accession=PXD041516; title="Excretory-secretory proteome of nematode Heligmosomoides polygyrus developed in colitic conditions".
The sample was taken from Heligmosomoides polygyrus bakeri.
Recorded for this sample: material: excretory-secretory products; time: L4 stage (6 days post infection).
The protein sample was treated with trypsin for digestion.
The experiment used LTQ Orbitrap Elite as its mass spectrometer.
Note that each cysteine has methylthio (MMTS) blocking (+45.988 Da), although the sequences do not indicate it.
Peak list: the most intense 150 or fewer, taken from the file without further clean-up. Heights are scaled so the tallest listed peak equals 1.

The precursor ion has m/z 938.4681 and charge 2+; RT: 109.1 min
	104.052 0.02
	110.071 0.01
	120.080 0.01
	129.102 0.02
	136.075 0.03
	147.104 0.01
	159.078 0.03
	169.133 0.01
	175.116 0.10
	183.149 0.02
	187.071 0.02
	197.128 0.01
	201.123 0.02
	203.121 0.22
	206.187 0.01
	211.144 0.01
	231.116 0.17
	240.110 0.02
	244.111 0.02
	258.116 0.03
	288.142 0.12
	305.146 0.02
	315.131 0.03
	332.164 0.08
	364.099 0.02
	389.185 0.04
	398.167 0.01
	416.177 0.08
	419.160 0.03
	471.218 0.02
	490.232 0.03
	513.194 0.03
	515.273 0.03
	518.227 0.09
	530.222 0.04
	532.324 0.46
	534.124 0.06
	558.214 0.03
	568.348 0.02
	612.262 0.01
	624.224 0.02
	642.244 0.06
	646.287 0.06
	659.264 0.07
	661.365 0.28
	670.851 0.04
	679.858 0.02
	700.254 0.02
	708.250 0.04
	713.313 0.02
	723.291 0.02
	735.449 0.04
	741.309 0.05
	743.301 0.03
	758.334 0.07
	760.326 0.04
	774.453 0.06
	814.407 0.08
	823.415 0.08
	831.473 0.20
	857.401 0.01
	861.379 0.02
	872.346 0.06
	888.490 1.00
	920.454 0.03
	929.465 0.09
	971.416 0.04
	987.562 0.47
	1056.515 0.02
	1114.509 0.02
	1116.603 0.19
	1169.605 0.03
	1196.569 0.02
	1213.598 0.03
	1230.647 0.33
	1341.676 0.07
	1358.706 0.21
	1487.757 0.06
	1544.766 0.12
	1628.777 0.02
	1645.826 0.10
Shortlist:
1) MVTGEQNEVGGIEPFLR: secure
Mods: none
Chemical formula: C81H130N22O27S
Share of listed intensity explained: 79%
Bond coverage: 12 of 16
Protein: Transthyretin-related-1 (ttr-1, G3C8V9)
Location: 66-82
Species: Heligmosomoides polygyrus
Termini: one end was not made by the enzyme
Residues the ladder does not order: M1-V2, P14-R17
Labelled peaks: 532.324 y4, 661.365 y5, 774.453 y6, 831.473 y7, 888.490 y8, 987.562 y9, 1116.603 y10, 1230.647 y11, 1358.706 y12, 679.858 y12^2+, 1487.757 y13, 1544.766 y14, 1645.826 y15, 823.415 y15^2+, 231.116 b2, 332.164 b3, 389.185 b4, 518.227 b5, 646.287 b6, 760.326 b7, 1341.676 y12-NH3, 670.851 y12-H2O^2+, 1628.777 y15-NH3, 814.407 y15-H2O^2+, 743.301 b7-NH3, 872.346 b8-NH3, 971.416 b9-NH3, 203.121 a2, 490.232 a5, 929.465 precursor-H2O^2+, 159.078 internal-TG, 187.071 internal-GE, 201.123 internal-VT, 315.131 internal-GEQ, 416.177 internal-TGEQ, 471.218 internal-QNEV, 104.052 Imm-M, 120.080 Imm-F